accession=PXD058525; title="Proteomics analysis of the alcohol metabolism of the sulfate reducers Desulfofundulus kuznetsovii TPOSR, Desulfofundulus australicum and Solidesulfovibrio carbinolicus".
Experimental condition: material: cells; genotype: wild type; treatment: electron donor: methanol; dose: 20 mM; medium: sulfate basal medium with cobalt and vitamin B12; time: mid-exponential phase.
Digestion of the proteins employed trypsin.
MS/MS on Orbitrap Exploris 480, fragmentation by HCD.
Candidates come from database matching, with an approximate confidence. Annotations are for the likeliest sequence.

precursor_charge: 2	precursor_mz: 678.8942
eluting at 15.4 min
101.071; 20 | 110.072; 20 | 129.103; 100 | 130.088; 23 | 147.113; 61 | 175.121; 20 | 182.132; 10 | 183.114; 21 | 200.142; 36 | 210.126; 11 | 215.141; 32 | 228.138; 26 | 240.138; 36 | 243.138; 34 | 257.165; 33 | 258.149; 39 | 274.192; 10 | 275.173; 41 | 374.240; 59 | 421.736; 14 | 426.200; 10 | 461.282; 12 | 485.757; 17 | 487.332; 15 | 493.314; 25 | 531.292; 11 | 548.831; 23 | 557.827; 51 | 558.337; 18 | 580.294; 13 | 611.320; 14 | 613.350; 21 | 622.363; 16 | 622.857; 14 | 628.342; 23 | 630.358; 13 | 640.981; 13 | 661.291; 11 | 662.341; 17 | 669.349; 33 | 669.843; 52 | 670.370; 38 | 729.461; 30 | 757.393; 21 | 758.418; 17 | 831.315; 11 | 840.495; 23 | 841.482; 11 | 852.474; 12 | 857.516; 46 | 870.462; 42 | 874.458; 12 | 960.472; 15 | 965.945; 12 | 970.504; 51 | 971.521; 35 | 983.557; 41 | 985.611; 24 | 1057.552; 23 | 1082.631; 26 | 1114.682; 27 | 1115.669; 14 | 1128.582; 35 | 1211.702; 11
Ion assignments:
mz,ion
147.113,y1 +K
275.173,y2 +Q
374.240,y3 +V
487.332,y4 +I
729.461,y6 +EL
857.516,y7 +Q
985.611,y8 +K
493.314,y8++
557.827,y9++ +E
622.363,y10++ +E
243.138,b2 +LE
628.342,b5 +EKQ
757.393,b6 +E
870.462,b7 +L
983.557,b8 +I
1082.631,b9 +V
129.103,y1-H2O
130.088,y1-NH3
257.165,y2-H2O
258.149,y2-NH3
840.495,y7-NH3
548.831,y9-H2O++
613.350,y10-H2O++
611.320,b5-NH3
215.141,a2
670.370,parent-NH3++
200.142,int VQ-CO
228.138,int VQ
101.071,Q immonium
Call: LEEKQELIVQK - near certain
Modified residues: none
Calculated mass: 1355.7660 Da
Precursor error: +5.8 ppm
Bonds covered: 10 of 10
From protein: Ribonuclease Y (rny, A0A4P6HP30)
Residues: 97-107